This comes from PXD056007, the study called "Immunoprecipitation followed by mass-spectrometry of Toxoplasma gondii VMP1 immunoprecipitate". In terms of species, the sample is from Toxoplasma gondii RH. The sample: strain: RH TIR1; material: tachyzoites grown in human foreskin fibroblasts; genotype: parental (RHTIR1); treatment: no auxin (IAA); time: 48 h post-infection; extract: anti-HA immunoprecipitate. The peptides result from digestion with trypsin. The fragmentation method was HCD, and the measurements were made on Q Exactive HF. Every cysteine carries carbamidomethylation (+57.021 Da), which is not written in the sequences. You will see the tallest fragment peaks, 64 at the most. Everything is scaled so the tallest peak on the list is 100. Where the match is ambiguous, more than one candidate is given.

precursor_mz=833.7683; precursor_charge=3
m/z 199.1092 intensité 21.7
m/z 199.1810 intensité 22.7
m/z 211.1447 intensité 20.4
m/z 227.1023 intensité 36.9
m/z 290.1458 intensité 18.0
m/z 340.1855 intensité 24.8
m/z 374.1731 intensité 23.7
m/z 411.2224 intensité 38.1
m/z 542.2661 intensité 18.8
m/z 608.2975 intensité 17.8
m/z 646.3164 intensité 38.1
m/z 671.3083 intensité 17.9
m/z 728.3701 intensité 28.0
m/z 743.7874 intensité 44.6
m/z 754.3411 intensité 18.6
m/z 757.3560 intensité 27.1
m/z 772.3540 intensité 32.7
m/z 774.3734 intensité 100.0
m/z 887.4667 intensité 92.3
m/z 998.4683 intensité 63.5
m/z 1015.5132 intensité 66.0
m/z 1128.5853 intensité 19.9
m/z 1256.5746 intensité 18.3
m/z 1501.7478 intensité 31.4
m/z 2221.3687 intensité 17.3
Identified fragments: 290.1458 -> y2 +S[Formyl]R; 646.3164 -> y5 +NEI; 774.3734 -> y6 +Q; 887.4667 -> y7 +L; 1015.5132 -> y8 +Q; 1128.5853 -> y9 +L; 1501.7478 -> y12 +PEF; 757.3560 -> y6-NH3; 199.1810 -> a2; 199.1092 -> internal-TP; 211.1447 -> internal-LP; 227.1023 -> internal-PE; 340.1855 -> internal-PLE; 374.1731 -> internal-PEF; 411.2224 -> internal-PLEA; 542.2661 -> internal-PLEAM; 671.3083 -> internal-PLEAME
Proposed peptide: LLPLEAMETPEFLQLQNEIS[Formyl]R
Assignment confidence: weak
Measured neutral mass: 2498.283 Da